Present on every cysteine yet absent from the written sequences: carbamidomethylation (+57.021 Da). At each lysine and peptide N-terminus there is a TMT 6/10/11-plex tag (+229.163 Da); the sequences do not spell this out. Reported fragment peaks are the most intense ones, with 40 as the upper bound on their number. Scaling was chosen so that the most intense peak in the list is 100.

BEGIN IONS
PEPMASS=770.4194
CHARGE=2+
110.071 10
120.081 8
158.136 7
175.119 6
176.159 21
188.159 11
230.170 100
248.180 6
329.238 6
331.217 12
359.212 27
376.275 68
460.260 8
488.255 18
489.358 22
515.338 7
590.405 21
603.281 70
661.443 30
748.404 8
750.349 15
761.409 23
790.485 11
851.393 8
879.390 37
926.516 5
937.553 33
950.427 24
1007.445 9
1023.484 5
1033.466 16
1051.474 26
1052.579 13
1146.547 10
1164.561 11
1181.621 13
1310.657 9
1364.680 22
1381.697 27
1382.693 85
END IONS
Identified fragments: 120.081 (imm. F), 230.170 (tag ion), 331.217 (a1), 359.212 (b1), 376.275 (y1), 460.260 (a2), 488.255 (b2), 489.358 (y2), 590.405 (y3), 603.281 (b3), 661.443 (y4), 750.349 (b4), 761.409 (parent-H2O(2+)), 790.485 (y5), 851.393 (a5), 879.390 (b5), 937.553 (y6), 950.427 (b6), 1023.484 (a7), 1033.466 (b7-H2O), 1051.474 (b7), 1052.579 (y7), 1146.547 (b8-H2O), 1164.561 (b8), 1181.621 (y8)
Peptide call: EEDFEATIK 99%
Mods: only the fixed ones; Molecular formula: C63[13C]8H112N12[15N]2O23; Calculated monoisotopic mass: 1538.8234 Da; Precursor error: +0.6 ppm; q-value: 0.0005; Source protein: G-protein coupled receptors family 3 profile domain-containing protein (NEMVEDRAFT_v1g198894, A7RLL8); Species: Nematostella vectensis; Observed mass: 1538.824 Da

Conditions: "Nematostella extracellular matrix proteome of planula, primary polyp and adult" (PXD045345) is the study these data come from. Species of origin: Nematostella vectensis. The enzyme used for digestion was trypsin. The mass spectrometer used for acquisition was Q Exactive.